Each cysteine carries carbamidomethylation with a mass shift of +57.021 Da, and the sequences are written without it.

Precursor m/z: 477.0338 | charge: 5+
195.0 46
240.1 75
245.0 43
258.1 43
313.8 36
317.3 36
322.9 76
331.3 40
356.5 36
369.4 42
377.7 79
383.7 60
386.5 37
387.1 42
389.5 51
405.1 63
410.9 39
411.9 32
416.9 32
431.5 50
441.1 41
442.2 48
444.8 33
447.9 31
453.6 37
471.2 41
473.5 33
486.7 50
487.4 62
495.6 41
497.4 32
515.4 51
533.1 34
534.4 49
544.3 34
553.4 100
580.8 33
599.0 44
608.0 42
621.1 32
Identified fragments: 405.1 = y(3) +EEK; 533.1 = y(4) +K; 553.4 = y(9)^2; 515.4 = b(4)
Putative peptide: EKKEEEKM[Oxidation]EVDEAEKKEEK
Posterior probability: 99%
Other candidates: none in contention
Modifications: oxidation on M8; Elemental formula: C98H165N25O41S; Calculated mass: 2380.1316 Da; Error: +0.4 ppm; Matched intensity: 14%; Bond coverage: 4 of 18; Species: Homo sapiens; Observed mass: 2380.133 Da; Order not fixed by the main ion series: E1-E4, E5-V10, D11-K15, E17-K19

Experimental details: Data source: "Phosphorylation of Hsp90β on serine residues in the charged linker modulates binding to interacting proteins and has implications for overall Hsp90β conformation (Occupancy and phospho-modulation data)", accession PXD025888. Source organism: Homo sapiens. The mass spectrometer was Orbitrap Fusion. The fragment scans are low resolution (about ±0.5 m/z).